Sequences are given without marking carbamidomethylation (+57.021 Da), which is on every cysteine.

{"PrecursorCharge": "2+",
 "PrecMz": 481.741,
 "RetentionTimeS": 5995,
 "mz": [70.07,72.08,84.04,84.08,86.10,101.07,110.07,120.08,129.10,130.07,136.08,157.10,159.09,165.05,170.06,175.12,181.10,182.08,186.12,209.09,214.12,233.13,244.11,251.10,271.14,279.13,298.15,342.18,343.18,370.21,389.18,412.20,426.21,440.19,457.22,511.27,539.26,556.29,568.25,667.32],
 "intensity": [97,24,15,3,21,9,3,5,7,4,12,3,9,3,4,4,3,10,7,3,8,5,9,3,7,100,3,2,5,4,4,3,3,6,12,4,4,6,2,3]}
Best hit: WGVNVQPY [99%]
Chemical formula: C46H63N11O12; Bonds covered: 6 of 7; Precursor neutral mass: 961.467 Da; Stretches of unproven order: W1-G2
Fragment ions: [(279.13, "y2"), (70.07, "imm P"), (72.08, "imm V"), (84.04, "imm Q-NH3"), (457.22, "b4"), (136.08, "imm Y"), (182.08, "y1"), (244.11, "b2"), (101.07, "imm Q"), (159.09, "imm W"), (214.12, "VN internal"), (271.14, "GVN internal"), (186.12, "VN-CO internal"), (129.10, "GV-CO internal"), (556.29, "b5"), (440.19, "b4-NH3"), (343.18, "b3"), (389.18, "y3-H2O"), (370.21, "GVNV internal"), (539.26, "b5-NH3"), (667.32, "b6-NH3"), (157.10, "GV internal"), (342.18, "NVQ internal")]

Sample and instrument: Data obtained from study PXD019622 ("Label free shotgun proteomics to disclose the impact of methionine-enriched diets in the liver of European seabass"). Sample organism: Dicentrarchus labrax. European seabass juveniles were fed plant-based diets with four dietary methionine levels (0.77%, 1%, 1.36% and 1.66% w/w; 1% is the reference diet) for 85 days in triplicate tanks. Liver proteomes of three fish per tank (nine per diet) were compared by label-free shotgun proteomics to assess the hepatic response to methionine supplementation. Sample details: material: liver; time: 85 days of feeding. Protease for the digest: trypsin. Acquired on Q Exactive.